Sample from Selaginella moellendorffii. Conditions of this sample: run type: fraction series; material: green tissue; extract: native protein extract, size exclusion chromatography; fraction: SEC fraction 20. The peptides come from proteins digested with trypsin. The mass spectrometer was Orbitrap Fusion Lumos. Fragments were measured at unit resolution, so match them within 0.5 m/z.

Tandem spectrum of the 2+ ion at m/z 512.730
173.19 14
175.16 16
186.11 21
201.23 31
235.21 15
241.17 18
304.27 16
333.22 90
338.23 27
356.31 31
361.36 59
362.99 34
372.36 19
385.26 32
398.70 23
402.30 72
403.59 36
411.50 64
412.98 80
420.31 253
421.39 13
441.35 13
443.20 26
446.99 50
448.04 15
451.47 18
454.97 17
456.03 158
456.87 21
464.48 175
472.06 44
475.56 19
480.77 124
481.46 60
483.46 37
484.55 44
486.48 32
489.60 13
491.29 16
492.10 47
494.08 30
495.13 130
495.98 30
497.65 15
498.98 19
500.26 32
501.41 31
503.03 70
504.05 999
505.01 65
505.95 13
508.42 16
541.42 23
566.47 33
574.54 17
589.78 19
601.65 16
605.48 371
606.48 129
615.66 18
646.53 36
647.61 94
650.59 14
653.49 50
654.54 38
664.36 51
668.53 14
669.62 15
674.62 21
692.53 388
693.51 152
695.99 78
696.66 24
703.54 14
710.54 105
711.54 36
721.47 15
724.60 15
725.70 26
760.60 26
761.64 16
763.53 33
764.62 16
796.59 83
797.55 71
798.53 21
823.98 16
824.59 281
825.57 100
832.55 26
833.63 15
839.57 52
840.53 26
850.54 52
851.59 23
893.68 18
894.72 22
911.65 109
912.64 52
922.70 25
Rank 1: GGAM(ox)SPFGER
ID confidence: 0.99
Modifications: oxidation on M4
Molecular formula: C42H65N13O15S
Monoisotopic mass: 1023.4444 Da
Bonds covered: 6 of 9
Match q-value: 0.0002
Neutral mass: 1023.445 Da
Fragment assignments:
* 361.36 = y3
* 605.48 = y5
* 692.53 = y6
* 839.57 = y7
* 456.03 = y8 2+
* 186.11 = b3
* 333.22 = b4
* 420.31 = b5
* 664.36 = b7
* 850.54 = b9
* 402.30 = b5-H2O
* 646.53 = b7-H2O
* 832.55 = b9-H2O
* 504.05 = p-H2O 2+
* 421.39 = b5 isotope
* 606.48 = y5 isotope
* 693.51 = y6 isotope
* 833.63 = b9-H2O isotope
* 840.53 = y7 isotope
* 851.59 = b9 isotope